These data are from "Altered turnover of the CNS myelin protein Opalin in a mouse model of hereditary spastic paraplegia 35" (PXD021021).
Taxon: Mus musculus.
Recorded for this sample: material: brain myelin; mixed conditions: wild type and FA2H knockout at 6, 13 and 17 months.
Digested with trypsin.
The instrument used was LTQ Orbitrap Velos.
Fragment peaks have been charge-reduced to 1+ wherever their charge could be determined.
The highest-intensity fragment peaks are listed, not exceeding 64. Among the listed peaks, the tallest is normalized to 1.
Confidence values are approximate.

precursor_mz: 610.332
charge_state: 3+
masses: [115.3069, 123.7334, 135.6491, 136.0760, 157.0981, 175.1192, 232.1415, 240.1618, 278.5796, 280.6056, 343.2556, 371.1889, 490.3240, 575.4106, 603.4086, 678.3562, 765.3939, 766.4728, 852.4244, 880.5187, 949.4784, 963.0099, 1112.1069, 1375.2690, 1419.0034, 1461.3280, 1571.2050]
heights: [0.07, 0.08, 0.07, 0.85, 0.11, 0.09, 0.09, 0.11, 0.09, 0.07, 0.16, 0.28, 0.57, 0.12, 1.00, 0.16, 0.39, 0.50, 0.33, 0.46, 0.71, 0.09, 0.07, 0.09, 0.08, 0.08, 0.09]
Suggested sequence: (tmt)-LFIYNPSSGEFLGR
Probability: 99%
Mods: a TMT 6/10/11-plex tag on the N-terminus
Backbone bonds with an ion: 10 of 13
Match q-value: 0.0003
Source protein: Sodium/potassium-transporting ATPase subunit beta-3 (Atp1b3, P97370)
Precursor neutral mass: 1827.974 Da
Labelled peaks:
  175.1192 y1
  232.1415 y2
  678.3562 y6
  765.3939 y7
  852.4244 y8
  949.4784 y9
  343.2556 b1
  490.3240 b2
  603.4086 b3
  766.4728 b4
  880.5187 b5
  575.4106 a3
  136.0760 imm. Y